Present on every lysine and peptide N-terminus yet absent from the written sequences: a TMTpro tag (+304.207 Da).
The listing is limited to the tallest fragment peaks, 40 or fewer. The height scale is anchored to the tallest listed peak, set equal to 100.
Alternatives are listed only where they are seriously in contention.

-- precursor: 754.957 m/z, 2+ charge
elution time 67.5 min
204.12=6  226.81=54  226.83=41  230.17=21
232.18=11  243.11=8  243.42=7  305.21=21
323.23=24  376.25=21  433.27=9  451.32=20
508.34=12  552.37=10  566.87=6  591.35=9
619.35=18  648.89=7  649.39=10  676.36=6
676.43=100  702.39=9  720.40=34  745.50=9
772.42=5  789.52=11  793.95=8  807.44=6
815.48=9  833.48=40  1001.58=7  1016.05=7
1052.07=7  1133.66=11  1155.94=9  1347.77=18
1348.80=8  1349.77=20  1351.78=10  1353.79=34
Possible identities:
  AGWTLPAGK	99%
Matched intensity: 48%
Bonds covered: 7 of 8
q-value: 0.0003
Interpreted peaks: 305.21 is whole tag, 376.25 is b1, 433.27 is b2, 451.32 is y1, 508.34 is y2, 591.35 is a3, 619.35 is b3, 676.43 is y4, 702.39 is b4-H2O, 720.40 is b4, 789.52 is y5, 815.48 is b5-H2O, 833.48 is b5, 1001.58 is b7, 1133.66 is y8

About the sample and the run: Peptides were produced with trypsin as the protease. The mass spectrometer used for acquisition was Orbitrap Fusion Lumos.